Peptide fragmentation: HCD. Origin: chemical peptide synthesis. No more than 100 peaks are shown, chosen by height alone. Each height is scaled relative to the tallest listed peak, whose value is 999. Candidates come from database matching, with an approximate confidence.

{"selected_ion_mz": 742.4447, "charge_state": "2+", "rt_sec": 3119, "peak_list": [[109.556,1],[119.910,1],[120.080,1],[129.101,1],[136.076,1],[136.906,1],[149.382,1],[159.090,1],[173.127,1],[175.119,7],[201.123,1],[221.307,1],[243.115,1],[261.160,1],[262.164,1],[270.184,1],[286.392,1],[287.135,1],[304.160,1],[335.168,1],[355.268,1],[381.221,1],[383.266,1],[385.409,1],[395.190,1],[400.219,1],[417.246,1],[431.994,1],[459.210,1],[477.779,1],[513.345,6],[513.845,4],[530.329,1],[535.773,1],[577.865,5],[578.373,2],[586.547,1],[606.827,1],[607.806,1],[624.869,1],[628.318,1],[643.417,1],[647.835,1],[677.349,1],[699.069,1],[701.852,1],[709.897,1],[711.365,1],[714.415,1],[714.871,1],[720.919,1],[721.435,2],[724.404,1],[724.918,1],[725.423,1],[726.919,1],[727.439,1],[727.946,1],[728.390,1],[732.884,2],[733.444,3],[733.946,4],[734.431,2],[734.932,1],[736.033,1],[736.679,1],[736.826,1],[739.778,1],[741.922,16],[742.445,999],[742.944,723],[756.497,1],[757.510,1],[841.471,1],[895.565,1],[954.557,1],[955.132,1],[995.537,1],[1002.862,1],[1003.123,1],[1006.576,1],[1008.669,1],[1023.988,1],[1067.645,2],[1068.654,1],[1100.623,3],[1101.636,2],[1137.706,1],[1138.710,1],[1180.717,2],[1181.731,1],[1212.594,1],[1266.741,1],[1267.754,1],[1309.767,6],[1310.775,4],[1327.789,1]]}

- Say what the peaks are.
  - y1 +R, 175.12
- y2 +E, 304.16
- y3 +L, 417.25
- y4 +L, 530.33
- y5 +L, 643.42
- y6 +L, 756.50
- y8^2 +LR, 513.35
- y9^2 +E, 577.87
- b2 +SL, 201.12
- b4 +EE, 459.21
- b6 +LR, 728.39
- b7 +L, 841.47
- b8 +L, 954.56
- b8^2, 477.78
- b9 +L, 1067.65
- b10 +L, 1180.72
- b11 +E, 1309.77
- y2-NH3, 287.14
- y3-NH3, 400.22
- y7-NH3, 895.57
- y8-NH3, 1008.67
- y9-NH3, 1137.71
- y10-NH3, 1266.74
- b6-NH3, 711.37
- a2, 173.13
- precursor-H2O^2, 733.44
- precursor^2, 742.45
- y8^2 isotope, 513.85
- precursor-H2O^2 isotope, 733.95
- precursor^2 isotope, 742.94
- b9 isotope, 1068.65
- y9-NH3 isotope, 1138.71
- y10-NH3 isotope, 1267.75
- b11 isotope, 1310.78

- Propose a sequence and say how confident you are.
  1. SLEELRLLLLER (prob. 0.99)